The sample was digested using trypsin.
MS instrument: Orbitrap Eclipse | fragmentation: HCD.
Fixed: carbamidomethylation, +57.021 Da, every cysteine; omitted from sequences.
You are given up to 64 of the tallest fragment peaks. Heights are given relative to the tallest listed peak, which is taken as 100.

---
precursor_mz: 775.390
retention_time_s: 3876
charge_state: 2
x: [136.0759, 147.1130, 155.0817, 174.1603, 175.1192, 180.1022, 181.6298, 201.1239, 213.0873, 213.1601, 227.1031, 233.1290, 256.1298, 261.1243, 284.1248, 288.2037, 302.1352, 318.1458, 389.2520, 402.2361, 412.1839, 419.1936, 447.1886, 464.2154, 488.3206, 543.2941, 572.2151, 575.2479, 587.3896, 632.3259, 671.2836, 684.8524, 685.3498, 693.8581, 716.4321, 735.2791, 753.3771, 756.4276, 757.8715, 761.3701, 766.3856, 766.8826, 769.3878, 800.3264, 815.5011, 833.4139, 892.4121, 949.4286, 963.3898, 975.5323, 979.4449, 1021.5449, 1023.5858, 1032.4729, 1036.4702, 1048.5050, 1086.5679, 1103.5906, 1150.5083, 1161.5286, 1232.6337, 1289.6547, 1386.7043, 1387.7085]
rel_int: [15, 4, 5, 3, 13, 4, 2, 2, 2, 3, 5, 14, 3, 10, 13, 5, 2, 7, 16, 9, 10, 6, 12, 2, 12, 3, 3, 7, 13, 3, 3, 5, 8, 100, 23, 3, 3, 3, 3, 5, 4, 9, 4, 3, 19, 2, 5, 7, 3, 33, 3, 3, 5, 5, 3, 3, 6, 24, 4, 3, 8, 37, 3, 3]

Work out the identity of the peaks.
- y1, 175.1192
- y2, 288.2037
- y3, 389.2520
- y4, 488.3206
- y5, 587.3896
- y6, 716.4321
- y7, 815.5011
- y8, 975.5323
- y9, 1103.5906
- y10, 1232.6337
- y11, 1289.6547
- y12, 1386.7043
- y12^2+, 693.8581
- b2, 261.1243
- b3, 318.1458
- b4, 447.1886
- b5, 575.2479
- b6, 735.2791
- b8, 963.3898
- b10, 1161.5286
- y9-NH3, 1086.5679
- y9-H2O^2+, 543.2941
- y12-H2O^2+, 684.8524
- y12-NH3^2+, 685.3498
- a2, 233.1290
- a4, 419.1936
- p-H2O^2+, 766.3856
- p-NH3^2+, 766.8826
- PG internal, 155.0817
- VT internal, 201.1239
- PGE internal, 284.1248
- PGEQ internal, 412.1839
- PGEQC internal, 572.2151
- PGEQCV internal, 671.2836
- imm. Y, 136.0759
- y12 isotope, 1387.7085

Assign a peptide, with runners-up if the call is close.
  YPGEQCVEVVTLR (0.99)
Further peaks fit a co-eluting peptide: DDGKLDFSAVENGSMETEPASK [z=3] - y1 147.1130, y4 402.2361, y6 632.3259, y7 761.3701, y8 892.4121, b9 949.4286, y9 979.4449, y10 1036.4702, b10 1048.5050, y11 1150.5083